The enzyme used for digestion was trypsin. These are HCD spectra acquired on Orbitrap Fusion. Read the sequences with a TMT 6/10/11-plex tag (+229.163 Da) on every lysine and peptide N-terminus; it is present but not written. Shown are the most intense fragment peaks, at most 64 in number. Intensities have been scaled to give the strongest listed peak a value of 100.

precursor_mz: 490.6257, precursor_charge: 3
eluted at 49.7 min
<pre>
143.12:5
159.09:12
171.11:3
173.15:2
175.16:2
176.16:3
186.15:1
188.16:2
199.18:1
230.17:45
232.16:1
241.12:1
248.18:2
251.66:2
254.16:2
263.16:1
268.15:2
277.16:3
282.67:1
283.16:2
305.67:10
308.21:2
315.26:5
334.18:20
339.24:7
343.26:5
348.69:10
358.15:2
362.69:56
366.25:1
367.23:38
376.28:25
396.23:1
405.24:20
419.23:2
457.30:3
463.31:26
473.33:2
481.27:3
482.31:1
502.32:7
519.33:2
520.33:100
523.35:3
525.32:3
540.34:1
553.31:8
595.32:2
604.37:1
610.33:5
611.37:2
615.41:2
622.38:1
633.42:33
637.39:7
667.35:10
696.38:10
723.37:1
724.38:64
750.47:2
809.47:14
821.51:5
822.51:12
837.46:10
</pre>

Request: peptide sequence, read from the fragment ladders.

The precursor m/z of 490.6257 at charge 3+ translates to a neutral mass of 1468.855 Da.

y ladder, starting at 19.018 for water plus a proton, read from the C-terminus:
y1 376.28: +357.26 = K(+229.16)
y2 463.31: +87.03 = S
y3 520.33: +57.02 = G
y4 633.42: +113.09 = L/I
Difference between MH+ and the last y ion: 836.44 = an open gap

The b ions, taken from the N-terminus, build up from a proton (1.007):
b1 367.23: +366.22 = H with the terminal +229.16
b2 553.31: +186.08 = W
b3 610.33: +57.02 = G
b4 667.35: +57.02 = G
b5 724.38: +57.03 = G
b6 837.46: +113.08 = L/I

We match the spectrum to HWGGGILGSK, calculated mass 1468.856 Da. The mass differences alone cannot distinguish L from I.

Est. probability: 99%
Marked peaks: 143.12 (int. GI-CO); 159.09 (imm W); 171.11 (int. GI); 230.17 (tag ion); 232.16 (y2^2); 251.66 (y3-H2O^2); 268.15 (b2-H2O^2); 277.16 (b2^2); 305.67 (b3^2); 308.21 (y4-H2O^2); 334.18 (b4^2); 339.24 (a1); 358.15 (int. WGGG); 362.69 (b5^2); 367.23 (b1); 376.28 (y1); 419.23 (b6^2); 463.31 (y2); 502.32 (y3-H2O); 520.33 (y3); 525.32 (a2); 553.31 (b2); 610.33 (b3); 615.41 (y4-H2O); 633.42 (y4); 667.35 (b4); 696.38 (a5); 724.38 (b5); 809.47 (a6); 837.46 (b6)